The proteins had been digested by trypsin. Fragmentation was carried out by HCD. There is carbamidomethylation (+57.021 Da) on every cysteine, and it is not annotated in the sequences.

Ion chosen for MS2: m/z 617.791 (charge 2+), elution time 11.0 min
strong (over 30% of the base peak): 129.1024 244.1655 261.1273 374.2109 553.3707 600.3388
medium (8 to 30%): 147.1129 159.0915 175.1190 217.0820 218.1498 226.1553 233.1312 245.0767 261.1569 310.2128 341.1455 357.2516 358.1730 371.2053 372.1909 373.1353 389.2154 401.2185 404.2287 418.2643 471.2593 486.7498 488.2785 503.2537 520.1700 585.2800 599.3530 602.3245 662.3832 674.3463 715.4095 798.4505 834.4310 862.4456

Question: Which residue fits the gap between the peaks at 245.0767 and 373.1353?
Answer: Here the gap is 128.0586, a match for glutamine (Q) with its residue mass of 128.0586.

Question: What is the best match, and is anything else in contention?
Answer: DEQM[Oxidation]LNVQNK
How sure: almost certain, 99%

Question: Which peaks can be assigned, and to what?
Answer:
129.1024 y1-H2O
715.4095 y6
217.0820 a2
602.3245 y5
147.1129 y1
261.1569 y2
245.0767 b2
862.4456 y7
373.1353 b3
488.2785 y4
389.2154 y3
372.1909 y3-NH3
798.4505 y7-CH4SO
520.1700 b4
371.2053 y3-H2O
471.2593 y4-NH3

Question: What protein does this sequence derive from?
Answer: Tubulin beta chain (AWC38_SpisGene2882, A0A2B4STP4), residues 899 to 908 (other genes whose proteins hold it: 5).

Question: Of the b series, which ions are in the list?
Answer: b2, b3 and b4.

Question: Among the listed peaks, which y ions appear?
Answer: y1, y2, y3, y4, y5, y6 and y7.